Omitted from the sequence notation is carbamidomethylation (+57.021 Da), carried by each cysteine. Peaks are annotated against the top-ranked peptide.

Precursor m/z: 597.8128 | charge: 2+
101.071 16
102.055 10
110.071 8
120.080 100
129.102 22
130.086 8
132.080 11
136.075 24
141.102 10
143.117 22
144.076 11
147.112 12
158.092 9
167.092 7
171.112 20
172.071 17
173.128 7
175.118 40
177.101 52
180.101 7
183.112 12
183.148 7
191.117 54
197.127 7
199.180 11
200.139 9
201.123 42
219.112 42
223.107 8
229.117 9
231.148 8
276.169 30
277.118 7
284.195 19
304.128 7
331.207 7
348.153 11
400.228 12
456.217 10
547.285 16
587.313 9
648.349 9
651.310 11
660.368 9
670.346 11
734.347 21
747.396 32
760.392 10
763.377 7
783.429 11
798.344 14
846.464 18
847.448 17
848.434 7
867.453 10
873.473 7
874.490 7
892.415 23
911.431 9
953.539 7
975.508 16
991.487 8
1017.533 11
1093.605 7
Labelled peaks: 175.118 y1 +R | 651.310 y5 | 798.344 y6 +M[Oxidation] | 911.431 y7 +L | 456.217 y7²⁺ | 171.112 b2 +IG | 284.195 b3 +L | 158.092 y1-NH3 | 587.313 y5-CH4SO | 734.347 y6-CH4SO | 1017.533 y9-CH4SO | 143.117 a2
Peptide: IGLLM[Oxidation]DM[Oxidation]TLR, probability 0.99
Mods: oxidation on M5 and oxidation on M7
Chemical formula: C50H91N13O16S2
Calculated monoisotopic mass: 1193.6148 Da
Share of listed intensity explained: 19%
Cleavages seen: 5 of 9
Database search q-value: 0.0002
Measured neutral mass: 1193.611 Da
Residues the ladder does not order: I1-G2, D6-L9

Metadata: The proteins were cleaved with trypsin. The fragmentation method was HCD, and the measurements were made on Q Exactive HF.